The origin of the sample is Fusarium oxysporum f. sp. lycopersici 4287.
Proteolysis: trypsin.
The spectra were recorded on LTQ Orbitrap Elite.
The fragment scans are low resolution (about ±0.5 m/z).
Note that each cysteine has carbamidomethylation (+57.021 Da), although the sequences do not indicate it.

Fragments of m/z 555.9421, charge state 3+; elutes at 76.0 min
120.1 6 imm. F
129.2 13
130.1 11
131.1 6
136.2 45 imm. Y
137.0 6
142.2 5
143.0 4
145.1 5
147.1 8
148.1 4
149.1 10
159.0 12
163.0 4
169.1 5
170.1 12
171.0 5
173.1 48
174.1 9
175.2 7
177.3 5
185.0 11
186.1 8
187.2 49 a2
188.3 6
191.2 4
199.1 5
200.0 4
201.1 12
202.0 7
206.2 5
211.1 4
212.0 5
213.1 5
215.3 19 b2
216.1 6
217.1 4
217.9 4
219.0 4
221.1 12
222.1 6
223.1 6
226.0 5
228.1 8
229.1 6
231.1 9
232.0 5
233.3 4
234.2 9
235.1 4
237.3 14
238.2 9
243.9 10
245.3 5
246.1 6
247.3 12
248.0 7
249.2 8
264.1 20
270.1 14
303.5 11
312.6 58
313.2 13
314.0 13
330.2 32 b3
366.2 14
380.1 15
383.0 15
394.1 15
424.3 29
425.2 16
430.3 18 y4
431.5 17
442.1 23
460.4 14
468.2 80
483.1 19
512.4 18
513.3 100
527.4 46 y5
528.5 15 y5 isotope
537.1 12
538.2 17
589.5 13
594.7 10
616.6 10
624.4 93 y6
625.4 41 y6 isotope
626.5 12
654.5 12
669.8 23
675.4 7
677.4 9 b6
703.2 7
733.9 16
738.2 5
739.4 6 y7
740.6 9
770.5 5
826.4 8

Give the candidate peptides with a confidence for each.
TLDVFTYSDPPTGPR (prob. 0.99)

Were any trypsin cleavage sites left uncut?
None were missed.

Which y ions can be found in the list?
y4, y5, y6 and y7.

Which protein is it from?
Ubiquitin 3 binding protein But2 C-terminal domain-containing protein (FOXG_17698, A0A0J9WD08), residues 144 to 158; it is shared, with other genes numbering 2.